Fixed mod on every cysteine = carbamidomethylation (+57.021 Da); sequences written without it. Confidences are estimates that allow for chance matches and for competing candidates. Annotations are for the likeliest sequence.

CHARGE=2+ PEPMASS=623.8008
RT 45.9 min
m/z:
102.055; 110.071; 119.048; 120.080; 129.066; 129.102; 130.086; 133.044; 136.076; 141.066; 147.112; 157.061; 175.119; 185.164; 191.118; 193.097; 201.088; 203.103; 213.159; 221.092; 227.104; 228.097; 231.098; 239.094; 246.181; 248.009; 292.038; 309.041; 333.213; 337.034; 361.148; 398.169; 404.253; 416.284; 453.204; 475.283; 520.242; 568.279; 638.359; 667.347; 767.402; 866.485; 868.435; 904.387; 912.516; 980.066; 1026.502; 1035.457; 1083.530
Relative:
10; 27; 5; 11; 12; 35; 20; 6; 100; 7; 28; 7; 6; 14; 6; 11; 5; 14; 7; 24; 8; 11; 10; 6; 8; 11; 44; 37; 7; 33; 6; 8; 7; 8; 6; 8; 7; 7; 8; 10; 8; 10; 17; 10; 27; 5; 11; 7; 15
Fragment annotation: 147.112 is y1 +K, 246.181 is y2 +V, 333.213 is y3 +S, 404.253 is y4 +A, 475.283 is y5 +A, 638.359 is y6 +Y, 767.402 is y7 +E, 868.435 is y8 +T, 1026.502 is y10 +GT, 1083.530 is y11 +G, 221.092 is b2 +YG, 129.102 is y1-H2O, 130.086 is y1-NH3, 361.148 is b4-H2O, 193.097 is a2, 102.055 is immonium E, 136.076 is immonium Y
Interpretation: YGGTTEYAASVK [very strong, 99%]
Modifications: none
Precursor mass error: -0.5 ppm
Explained intensity: 45%
Bonds covered: 10 of 11
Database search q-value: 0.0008
Observed mass: 1245.587 Da
Order taken from the database: G3-T4

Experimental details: Species: Homo sapiens. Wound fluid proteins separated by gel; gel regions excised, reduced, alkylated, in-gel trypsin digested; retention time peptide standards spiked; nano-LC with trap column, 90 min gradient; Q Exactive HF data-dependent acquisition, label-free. The sample: material: wound fluid; clinical group: fingertip amputation wound; treatment: silicone finger cap. The sample was digested using trypsin. Instrument | Q Exactive HF.